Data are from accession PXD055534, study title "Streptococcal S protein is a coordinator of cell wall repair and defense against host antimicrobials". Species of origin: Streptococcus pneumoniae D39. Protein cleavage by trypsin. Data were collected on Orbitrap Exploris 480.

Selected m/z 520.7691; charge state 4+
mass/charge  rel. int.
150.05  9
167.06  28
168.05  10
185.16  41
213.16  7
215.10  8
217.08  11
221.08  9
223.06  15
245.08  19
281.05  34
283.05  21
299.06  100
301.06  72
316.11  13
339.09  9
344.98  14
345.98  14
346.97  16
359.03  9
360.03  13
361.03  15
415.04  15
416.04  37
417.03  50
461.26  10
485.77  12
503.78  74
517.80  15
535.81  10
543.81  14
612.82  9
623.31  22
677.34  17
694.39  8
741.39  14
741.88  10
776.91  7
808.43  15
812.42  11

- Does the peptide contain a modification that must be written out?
  No, there is none to report.

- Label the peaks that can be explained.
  [(694.39, "y5"), (808.43, "y6"), (461.26, "y7 2+"), (612.82, "y10 2+"), (677.34, "y11 2+"), (741.39, "y12 2+"), (776.91, "y13 2+"), (812.42, "y14 2+"), (623.31, "y16 3+"), (213.16, "b2"), (185.16, "a2")]

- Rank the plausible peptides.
  LVDEAAKETSDLNVRYEK (very high)

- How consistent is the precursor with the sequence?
  Compared with the calculated m/z (520.7694), the error amounts to -0.5 ppm.

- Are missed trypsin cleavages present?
  Yes, 2: after K7 and R15.

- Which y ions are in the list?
  y5, y6, y7, y10, y11, y12, y13, y14 and y16.

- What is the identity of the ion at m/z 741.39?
  The peak at m/z 741.39 is assigned to y12 2+, which represents the last 12 residues (KETSDLNVRYEK), charge 2+.